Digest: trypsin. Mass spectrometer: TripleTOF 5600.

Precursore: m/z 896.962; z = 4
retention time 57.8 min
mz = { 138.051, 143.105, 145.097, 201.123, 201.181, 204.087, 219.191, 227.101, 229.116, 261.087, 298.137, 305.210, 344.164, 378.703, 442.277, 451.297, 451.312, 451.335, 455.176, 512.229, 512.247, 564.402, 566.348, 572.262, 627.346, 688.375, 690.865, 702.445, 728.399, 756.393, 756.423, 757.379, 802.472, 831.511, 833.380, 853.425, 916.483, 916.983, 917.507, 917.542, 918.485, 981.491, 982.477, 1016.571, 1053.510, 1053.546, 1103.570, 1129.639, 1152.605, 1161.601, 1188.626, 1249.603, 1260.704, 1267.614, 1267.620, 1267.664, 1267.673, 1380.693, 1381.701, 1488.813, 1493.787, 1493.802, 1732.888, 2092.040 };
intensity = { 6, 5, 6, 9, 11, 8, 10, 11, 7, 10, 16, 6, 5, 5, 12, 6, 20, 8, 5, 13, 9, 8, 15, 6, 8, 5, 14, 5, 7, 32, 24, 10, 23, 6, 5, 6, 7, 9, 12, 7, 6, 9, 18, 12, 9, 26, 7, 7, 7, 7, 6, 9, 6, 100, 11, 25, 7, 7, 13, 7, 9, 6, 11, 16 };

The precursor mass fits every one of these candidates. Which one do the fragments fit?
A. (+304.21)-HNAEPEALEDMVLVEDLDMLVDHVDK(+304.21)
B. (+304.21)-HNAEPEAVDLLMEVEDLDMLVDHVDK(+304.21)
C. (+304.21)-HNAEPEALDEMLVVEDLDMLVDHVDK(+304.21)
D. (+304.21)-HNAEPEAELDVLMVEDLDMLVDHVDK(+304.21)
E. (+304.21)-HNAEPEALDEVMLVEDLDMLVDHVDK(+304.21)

Option B, (+304.21)-HNAEPEAVDLLMEVEDLDMLVDHVDK(+304.21). Matched ions (b and y): 17 for A, 23 for B, 18 for C, 17 for D and 18 for E.

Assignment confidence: confident, 99%
Peak annotations:
* 756.393 = b4
* 802.472 = y4
* 451.312 = y1
* 982.477 = b6
* 2092.040 = y15
* 566.348 = y2
* 690.865 = b10 2+
* 442.277 = b1
* 1016.571 = y6
* 917.507 = y5
* 1267.620 = b9
* 1732.888 = y12
* 916.983 = y13 2+ isotope
* 1493.787 = b11
* 1053.510 = b7
* 1249.603 = b9-H2O
* 627.346 = b3
* 1152.605 = b8
* 916.483 = y13 2+
* 1380.693 = b10
* 1488.813 = y10
* 728.399 = a4
* 1129.639 = y7
* 1260.704 = y8
* 378.703 = b4 2+
* 688.375 = y9 2+